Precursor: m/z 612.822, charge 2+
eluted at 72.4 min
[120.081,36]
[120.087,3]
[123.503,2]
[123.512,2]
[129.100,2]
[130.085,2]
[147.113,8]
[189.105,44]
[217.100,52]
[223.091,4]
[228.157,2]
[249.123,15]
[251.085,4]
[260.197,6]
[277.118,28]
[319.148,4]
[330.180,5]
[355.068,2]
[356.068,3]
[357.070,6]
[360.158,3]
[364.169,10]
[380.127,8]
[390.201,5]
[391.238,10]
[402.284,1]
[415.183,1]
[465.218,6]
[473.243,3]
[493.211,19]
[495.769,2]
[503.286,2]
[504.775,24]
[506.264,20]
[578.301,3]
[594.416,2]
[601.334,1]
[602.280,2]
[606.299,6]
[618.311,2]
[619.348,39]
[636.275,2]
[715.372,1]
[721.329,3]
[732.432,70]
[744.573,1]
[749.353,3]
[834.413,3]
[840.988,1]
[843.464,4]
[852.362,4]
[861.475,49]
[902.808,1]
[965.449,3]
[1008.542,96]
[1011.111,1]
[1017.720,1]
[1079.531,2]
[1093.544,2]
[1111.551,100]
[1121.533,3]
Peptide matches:
#1 ICFELIDMLK | 99%
Modifications: none | Backbone bonds with an ion: 9 of 9 | Source protein: U2 snRNP component prp10 (prp10, Q10178) | Residues: 959-968 | Taxon: Schizosaccharomyces pombe | Neutral mass: 1223.629 Da | Residues the ladder does not order: none
Ions assigned: 120.08 -> imm. F, 130.09 -> y1-NH3, 147.11 -> y1, 189.11 -> a2, 217.10 -> b2, 223.09 -> internal CF-CO, 249.12 -> internal FE-CO, 251.09 -> internal CF, 260.20 -> y2, 277.12 -> internal FE, 360.16 -> internal IDM, 364.17 -> b3, 380.13 -> internal CFE, 390.20 -> internal FEL, 391.24 -> y3, 465.22 -> a4, 473.24 -> internal LIDM, 493.21 -> b4, 495.77 -> y8-H2O 2+, 503.29 -> internal FELI, 504.78 -> y8 2+, 506.26 -> y4, 578.30 -> a5, 601.33 -> y5-H2O, 606.30 -> b5, 619.35 -> y5, 732.43 -> y6, 834.41 -> b7, 843.46 -> y7-H2O, 861.48 -> y7, 965.45 -> b8, 1008.54 -> y8, 1093.54 -> y9-H2O, 1111.55 -> y9

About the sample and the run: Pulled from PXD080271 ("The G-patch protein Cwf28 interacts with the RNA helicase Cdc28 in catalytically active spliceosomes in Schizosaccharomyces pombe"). Taxonomy: Schizosaccharomyces pombe. Experimental condition: strain: h- cwf28-TAP::KanMX4; genotype: Cwf28 C-terminally TAP-tagged; material: tandem affinity purification eluate from cells; treatment: bait: Cwf28-TAP; medium: YE + 5S, 32 °C; extract: tandem affinity purification, tryptic digest. The protease used was trypsin. Instrument = LTQ Orbitrap Elite; fragmentation = HCD.